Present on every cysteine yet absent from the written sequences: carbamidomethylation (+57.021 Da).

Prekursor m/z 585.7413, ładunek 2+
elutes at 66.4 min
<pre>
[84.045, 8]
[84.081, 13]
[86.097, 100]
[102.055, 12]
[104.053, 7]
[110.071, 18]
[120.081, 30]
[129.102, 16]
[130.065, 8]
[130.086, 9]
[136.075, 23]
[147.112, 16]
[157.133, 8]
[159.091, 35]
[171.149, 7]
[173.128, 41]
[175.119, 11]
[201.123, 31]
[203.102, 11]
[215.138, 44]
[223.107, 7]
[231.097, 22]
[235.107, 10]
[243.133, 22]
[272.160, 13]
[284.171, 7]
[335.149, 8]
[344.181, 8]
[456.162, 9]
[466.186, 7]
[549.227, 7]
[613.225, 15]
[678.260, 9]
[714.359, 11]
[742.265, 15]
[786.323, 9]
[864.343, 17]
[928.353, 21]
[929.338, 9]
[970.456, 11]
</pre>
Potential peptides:
* LEWEM(ox)MCR	probable
* LEWEMM(ox)CR	outside chance
Molecular formula: C48H75N13O15S3; Matched intensity: 49%; Backbone bonds with an ion: 6 of 7; Residues the ladder does not order: L1-E2
Peaks accounted for, taking the likeliest candidate: Imm-E-H2O (84.045); Imm-L/I (86.097); Imm-E (102.055); Imm-M (104.053); Imm-W (159.091); y1 (175.119); a2 (215.138); b2 (243.133); y2 (335.149); y6-NH3^2 (456.162); y3 (466.186); y4-CH4SO (549.227); y4 (613.225); y5 (742.265); y6-CH4SO (864.343); y6 (928.353)

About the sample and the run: The sample was taken from Homo sapiens. Protein cleavage by trypsin. Fragmentation was carried out by HCD.